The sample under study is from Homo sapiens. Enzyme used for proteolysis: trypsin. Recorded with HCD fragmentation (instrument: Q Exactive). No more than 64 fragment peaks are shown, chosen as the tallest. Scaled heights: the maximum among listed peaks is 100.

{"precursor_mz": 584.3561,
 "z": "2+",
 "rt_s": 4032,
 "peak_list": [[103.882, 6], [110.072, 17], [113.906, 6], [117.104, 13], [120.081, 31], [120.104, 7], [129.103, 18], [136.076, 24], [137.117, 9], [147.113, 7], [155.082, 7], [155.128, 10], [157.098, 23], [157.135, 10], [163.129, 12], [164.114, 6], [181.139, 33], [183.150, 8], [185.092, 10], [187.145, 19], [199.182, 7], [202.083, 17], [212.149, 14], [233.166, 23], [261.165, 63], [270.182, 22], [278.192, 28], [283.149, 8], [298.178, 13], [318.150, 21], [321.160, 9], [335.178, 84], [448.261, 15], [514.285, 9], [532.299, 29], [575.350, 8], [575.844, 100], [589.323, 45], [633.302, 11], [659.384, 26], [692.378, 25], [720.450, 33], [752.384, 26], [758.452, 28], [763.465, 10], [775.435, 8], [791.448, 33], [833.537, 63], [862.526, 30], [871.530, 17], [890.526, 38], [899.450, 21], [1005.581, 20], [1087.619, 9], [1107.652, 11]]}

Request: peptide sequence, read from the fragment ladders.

The precursor, m/z 584.3561 with charge state 2+, has neutral mass 1166.698 Da.

In the y series, reading runs from the C-terminus and begins at water plus a proton (19.018):
y1 181.139: +162.121 = R(+6.02)
y2 278.192: +97.053 = P
y 720.450: +442.258 = a gap, left open
y 833.537: +113.087 = L/I
y 1005.581: +172.044 = a mass that would fit D + G
How far from the last y ion to MH+? 162.12 = R(+6.02)

b series from the N-terminal end, starting value H+ (1.007):
b 335.178: +334.171 = a gap, left open
b 448.261: +113.083 = L/I
b 692.378: +244.117 = a mass that would fit F + P, or L/I + M
b 791.448: +99.070 = V
b 890.526: +99.078 = V
The gap from the last b ion to the whole peptide (MH+, less water) is 259.17, which corresponds to a gap, left open

The steps fix R[Label:13C(6)](172.044 Da)L(244.117 Da)VVPR[Label:13C(6)], where a mass stands for residues that they leave open. Read L as L or I.

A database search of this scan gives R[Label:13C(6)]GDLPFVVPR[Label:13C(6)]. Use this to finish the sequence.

Gap 172.044 -> GD (172.048)
Gap 244.117 -> PF (244.121)
The whole peptide comes to 1166.696 Da, against 1166.698 measured.

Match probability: 99%
Peaks accounted for:
m/z 120.081: F immonium
m/z 163.129: y_1-H2O
m/z 164.114: y_1-NH3
m/z 181.139: y_1
m/z 261.165: y_2-NH3
m/z 278.192: y_2
m/z 318.150: b_3-NH3
m/z 335.178: b_3
m/z 448.261: b_4
m/z 575.350: p-H2O(2+)
m/z 575.844: p-NH3(2+)
m/z 692.378: b_6
m/z 720.450: y_6
m/z 791.448: b_7
m/z 833.537: y_7
m/z 862.526: a_8
m/z 890.526: b_8
m/z 1005.581: y_9